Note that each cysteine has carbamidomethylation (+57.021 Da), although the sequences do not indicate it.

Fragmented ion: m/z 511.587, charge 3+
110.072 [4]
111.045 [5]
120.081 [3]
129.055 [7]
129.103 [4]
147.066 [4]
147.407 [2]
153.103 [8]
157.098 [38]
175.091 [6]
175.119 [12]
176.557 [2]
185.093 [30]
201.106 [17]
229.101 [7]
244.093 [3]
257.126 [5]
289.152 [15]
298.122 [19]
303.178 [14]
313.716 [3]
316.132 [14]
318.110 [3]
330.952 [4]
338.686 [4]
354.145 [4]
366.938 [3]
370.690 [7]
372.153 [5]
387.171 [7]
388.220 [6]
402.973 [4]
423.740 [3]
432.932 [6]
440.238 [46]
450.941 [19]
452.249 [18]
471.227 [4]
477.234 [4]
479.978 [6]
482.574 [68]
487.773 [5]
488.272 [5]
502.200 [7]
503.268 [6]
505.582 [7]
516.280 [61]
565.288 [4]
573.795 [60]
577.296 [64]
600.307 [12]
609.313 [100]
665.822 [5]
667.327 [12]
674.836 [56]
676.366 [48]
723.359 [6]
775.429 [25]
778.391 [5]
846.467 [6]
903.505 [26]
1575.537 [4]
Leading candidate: SPMAN[Deamidated]GAGAVVHHQR [99%]
Modifications: deamidation on N5
Elemental formula: C63H101N23O20S
Calculated mass: 1531.7314 Da
Backbone bonds with an ion: 14 of 14
Protein: Epsin-3 (EPN3, Q9H201)
Taxon: Homo sapiens
Order taken from the database: none
Assignments:
* 110.072 = immonium H
* 157.098 = a2
* 175.119 = y1
* 185.093 = b2
* 201.106 = int PM-28
* 229.101 = int PM
* 244.093 = int AN[Deamidated]G
* 257.126 = int GAGA
* 289.152 = y4(2+)
* 298.122 = b3-18
* 303.178 = y2
* 316.132 = b3
* 318.110 = int MAN[Deamidated]
* 338.686 = y5(2+)
* 387.171 = b4
* 388.220 = y6(2+)
* 423.740 = y7(2+)
* 440.238 = y3
* 452.249 = y8(2+)
* 482.574 = y14(3+)
* 487.773 = y9(2+)
* 488.272 = y9(2+) isotope
* 502.200 = b5
* 505.582 = precursor-18(3+)
* 516.280 = y10(2+)
* 573.795 = y11(2+)
* 577.296 = y4
* 609.313 = y12(2+)
* 674.836 = y13(2+)
* 676.366 = y5
* 723.359 = y14(2+)
* 775.429 = y6
* 846.467 = y7

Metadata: Species of origin: Homo sapiens. Ions fragmented via HCD.